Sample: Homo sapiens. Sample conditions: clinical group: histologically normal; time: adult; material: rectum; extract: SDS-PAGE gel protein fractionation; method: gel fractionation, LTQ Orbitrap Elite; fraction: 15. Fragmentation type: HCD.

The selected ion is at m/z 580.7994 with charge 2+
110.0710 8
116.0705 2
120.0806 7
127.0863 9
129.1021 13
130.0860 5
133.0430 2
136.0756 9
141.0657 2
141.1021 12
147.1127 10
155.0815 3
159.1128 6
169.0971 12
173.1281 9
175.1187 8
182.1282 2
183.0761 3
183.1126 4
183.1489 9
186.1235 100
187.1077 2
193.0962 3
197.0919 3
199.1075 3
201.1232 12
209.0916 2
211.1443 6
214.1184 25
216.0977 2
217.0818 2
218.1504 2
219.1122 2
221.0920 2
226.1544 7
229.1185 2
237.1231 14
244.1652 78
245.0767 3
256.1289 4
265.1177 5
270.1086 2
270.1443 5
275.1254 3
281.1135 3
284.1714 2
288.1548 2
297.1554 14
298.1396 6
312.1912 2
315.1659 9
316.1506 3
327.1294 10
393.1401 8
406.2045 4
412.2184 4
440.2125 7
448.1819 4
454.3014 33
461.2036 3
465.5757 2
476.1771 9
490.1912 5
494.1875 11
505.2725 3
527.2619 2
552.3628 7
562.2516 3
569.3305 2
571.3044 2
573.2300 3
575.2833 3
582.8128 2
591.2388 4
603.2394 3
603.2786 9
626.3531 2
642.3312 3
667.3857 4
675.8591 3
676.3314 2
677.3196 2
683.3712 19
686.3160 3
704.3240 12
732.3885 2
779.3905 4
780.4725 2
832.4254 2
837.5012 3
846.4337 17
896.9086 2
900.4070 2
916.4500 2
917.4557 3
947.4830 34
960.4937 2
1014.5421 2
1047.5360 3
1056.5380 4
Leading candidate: NVTYGGDPIPK
Match confidence: 0.99
Elemental formula: C52H81N13O17 | Precursor error: -2.7 ppm | Taxon: Homo sapiens
Identified fragments: y1 147.1127 | y2 244.1652 | y4 454.3014 | y5 569.3305 | y6 626.3531 | y7 683.3712 | y8 846.4337 | y9 947.4830 | b2 214.1184 | b3 315.1659 | y1-H2O 129.1021 | y1-NH3 130.0860 | y2-H2O 226.1544 | b2-NH3 197.0919 | b3-H2O 297.1554 | b3-NH3 298.1396 | b4-NH3 461.2036 | b9-NH3 900.4070 | a2 186.1235 | int(VT-CO) 173.1281 | int(VT-H2O) 183.1126 | int(PI-CO) 183.1489 | int(YG-CO) 193.0962 | int(VT) 201.1232 | int(PI) 211.1443 | int(YG) 221.0920 | int(TY-CO) 237.1231 | int(TY) 265.1177 | int(GDP) 270.1086 | int(GGDP) 327.1294 | int(YGGD) 393.1401 | Y immonium 136.0756